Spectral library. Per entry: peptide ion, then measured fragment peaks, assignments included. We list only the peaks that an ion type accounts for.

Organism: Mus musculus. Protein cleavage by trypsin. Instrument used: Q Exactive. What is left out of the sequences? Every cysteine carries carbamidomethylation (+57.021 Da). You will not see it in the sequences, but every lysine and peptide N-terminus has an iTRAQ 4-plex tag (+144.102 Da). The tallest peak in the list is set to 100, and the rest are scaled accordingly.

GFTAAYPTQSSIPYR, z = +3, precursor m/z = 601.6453
	136.0760  68 imm(Y)
	145.1090  38 cleaved tag
	175.1190  45 y(1)
	418.2080  28 y(3)-NH3
	435.2350  37 y(3)
	503.2740  20 b(4)-H2O
	521.2840  64 b(4)
	592.3220  100 b(5)
	635.3520  18 y(5)
	722.3830  40 y(6)
	755.3850  24 b(6)
	850.4420  32 y(7)
	951.4900  21 y(8)
	1048.5439  22 y(9)
Confidence: 0.99

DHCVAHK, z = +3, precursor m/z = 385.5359
	110.0710  93 imm(H)
	133.0430  52 imm(C(cam))
	145.1080  14 cleaved tag
	199.1020  10 b(2)^2+
	209.1030  9 internal-AH
	214.6400  24 y(2)^2+
	260.1360  13 b(1)
	279.1160  18 b(3)^2+
	291.2140  100 y(1)
	397.1940  37 b(2)
	410.2640  9 y(2)-H2O
	428.2740  45 y(2)
	499.3100  21 y(3)
	529.2310  9 a(3)
Confidence: 0.99

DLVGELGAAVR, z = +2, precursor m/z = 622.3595
	145.1090  82 cleaved tag
	175.1190  43 y(1)
	260.1360  74 b(1)
	345.2250  21 y(3)
	373.2200  53 b(2)
	472.2900  21 b(3)
	473.2830  17 y(5)
	586.3680  35 y(6)
	658.3530  20 b(5)
	772.4310  100 y(8)
	871.4970  46 y(9)
	984.5830  43 y(10)
Confidence: 0.99

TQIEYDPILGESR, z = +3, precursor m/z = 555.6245
	136.0760  37 imm(Y)
	145.1090  13 cleaved tag
	158.0930  8 y(1)-NH3
	175.1190  24 y(1)
	183.1490  27 internal-PI-CO
	211.1440  10 internal-PI
	218.1620  6 a(1)
	245.1240  9 y(2)-NH3
	246.1570  12 b(1)
	262.1510  38 y(2)
	279.0970  13 internal-YD
	374.2150  35 b(2)
	386.2210  7 y(7)^2+
	448.2150  59 y(4)
	459.3050  10 a(3)
	487.3000  37 b(3)
	561.2990  100 y(5)
	616.3430  62 b(4)
	674.3830  19 y(6)
	771.4360  42 y(7)
	779.4070  10 b(5)
	876.4210  10 b(6)-H2O
	894.4330  72 b(6)
Confidence: 0.99

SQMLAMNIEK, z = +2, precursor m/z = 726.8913
	145.1090  71 cleaved tag
	204.1460  9 a(1)
	232.1400  21 b(1)
	291.2150  100 y(1)
	360.2000  35 b(2)
	402.2470  15 y(2)-H2O
	420.2570  29 y(2)
	463.2450  21 a(3)
	491.2420  40 b(3)
	533.3410  15 y(3)
	604.3270  35 b(4)
	647.3840  15 y(4)
	675.3620  23 b(5)
	778.4220  16 y(5)
	849.4640  21 y(6)
	962.5450  11 y(7)
Confidence: 0.99